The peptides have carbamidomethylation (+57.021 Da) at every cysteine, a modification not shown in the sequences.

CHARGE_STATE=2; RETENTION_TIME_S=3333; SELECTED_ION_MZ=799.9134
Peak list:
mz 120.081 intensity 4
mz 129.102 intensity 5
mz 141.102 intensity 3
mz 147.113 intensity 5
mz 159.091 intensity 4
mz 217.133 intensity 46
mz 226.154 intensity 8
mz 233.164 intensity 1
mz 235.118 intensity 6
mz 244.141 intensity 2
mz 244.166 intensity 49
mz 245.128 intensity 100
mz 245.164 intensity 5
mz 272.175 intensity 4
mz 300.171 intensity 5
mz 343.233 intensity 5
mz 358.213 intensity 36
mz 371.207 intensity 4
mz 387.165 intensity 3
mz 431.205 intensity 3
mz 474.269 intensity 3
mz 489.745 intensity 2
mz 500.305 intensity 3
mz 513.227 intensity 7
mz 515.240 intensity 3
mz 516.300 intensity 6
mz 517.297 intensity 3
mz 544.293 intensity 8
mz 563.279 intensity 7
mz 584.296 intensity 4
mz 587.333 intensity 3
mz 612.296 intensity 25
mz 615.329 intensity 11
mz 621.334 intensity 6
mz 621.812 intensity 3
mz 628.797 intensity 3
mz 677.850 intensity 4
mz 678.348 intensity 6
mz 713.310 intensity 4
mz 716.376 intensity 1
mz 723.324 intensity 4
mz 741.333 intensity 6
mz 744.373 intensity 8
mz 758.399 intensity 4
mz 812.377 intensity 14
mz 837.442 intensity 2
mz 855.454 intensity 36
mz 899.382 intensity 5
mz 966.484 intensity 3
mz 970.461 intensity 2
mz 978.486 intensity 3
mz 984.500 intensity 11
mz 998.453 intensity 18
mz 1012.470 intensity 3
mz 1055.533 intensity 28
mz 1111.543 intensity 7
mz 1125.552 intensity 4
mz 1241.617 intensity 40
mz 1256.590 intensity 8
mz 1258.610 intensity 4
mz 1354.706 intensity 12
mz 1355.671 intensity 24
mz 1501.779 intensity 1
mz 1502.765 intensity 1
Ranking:
1. PFIWAEPHFMVPK [confident]
PTMs: none
Calculated monoisotopic mass: 1597.8115 Da
Matched intensity: 86%
Backbone bonds with an ion: 12 of 12
Taxon: Homo sapiens
Order not shown by the fragments: none
Ions assigned: 120.081 Imm-F, 129.102 y_1-18, 147.113 y_1, 159.091 Imm-W, 217.133 a_2, 226.154 y_2-18, 235.118 int(PH), 244.166 y_2, 245.128 b_2, 272.175 int(IW-28), 300.171 int(IW), 343.233 y_3, 358.213 b_3, 371.207 int(IWA), 387.165 int(WAE), 474.269 y_4, 489.745 b_8^2, 513.227 int(PHFM), 515.240 int(HFMV), 516.300 a_4, 544.293 b_4, 563.279 b_9^2, 587.333 a_5, 612.296 y_10-18^2, 615.329 b_5, 621.334 y_5, 628.797 b_10^2, 677.850 y_11^2, 678.348 y_11^2+i, 716.376 a_6, 744.373 b_6, 758.399 y_6, 855.454 y_7, 966.484 y_8-18, 978.486 b_8, 984.500 y_8, 1055.533 y_9, 1125.552 b_9, 1241.617 y_10, 1256.590 b_10, 1354.706 y_11, 1355.671 b_11, 1501.779 y_12

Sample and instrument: organism=Homo sapiens. The sample was digested using trypsin. Precursors were fragmented using HCD.